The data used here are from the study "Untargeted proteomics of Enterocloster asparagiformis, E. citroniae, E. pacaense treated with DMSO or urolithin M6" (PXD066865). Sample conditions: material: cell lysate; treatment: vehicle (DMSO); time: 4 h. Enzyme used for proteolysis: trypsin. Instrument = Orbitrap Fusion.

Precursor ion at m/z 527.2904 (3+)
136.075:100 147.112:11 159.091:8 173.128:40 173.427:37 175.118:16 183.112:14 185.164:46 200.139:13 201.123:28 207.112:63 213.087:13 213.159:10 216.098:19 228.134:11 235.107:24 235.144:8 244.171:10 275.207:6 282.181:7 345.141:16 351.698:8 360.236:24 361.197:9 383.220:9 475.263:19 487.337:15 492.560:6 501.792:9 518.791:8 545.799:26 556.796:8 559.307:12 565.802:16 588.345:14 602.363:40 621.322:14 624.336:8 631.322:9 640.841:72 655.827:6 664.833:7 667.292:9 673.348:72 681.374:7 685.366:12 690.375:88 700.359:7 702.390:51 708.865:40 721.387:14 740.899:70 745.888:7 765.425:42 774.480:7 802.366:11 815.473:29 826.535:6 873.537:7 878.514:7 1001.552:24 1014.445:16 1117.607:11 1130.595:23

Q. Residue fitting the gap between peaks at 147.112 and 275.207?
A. Difference 128.095, in line with lysine (K) (residue mass 128.095).

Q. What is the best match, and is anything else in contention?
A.
1. VTVYDEVEKEIKK (prob. 0.99)

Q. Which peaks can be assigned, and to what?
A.
147.112,y1+
275.207,y2+
774.480,y6+
873.537,y7+
501.792,y8++
1117.607,y9+
559.307,y9++
640.841,y10++
690.375,y11++
740.899,y12++
201.123,b2+
681.374,y11-H2O++
183.112,b2-H2O+
282.181,b3-H2O+
708.865,b12-NH3++
173.128,a2+
136.075,Imm-Y
Probable co-eluting peptide: YASQEWLNLDGKR, charge 3, m/z 527.27; its peaks: y1+ 175.118, b2+ 235.107, y3+ 360.236, y4+ 475.263, y5+ 588.345, y6+ 702.390, y7+ 815.473, y8+ 1001.552, y9+ 1130.595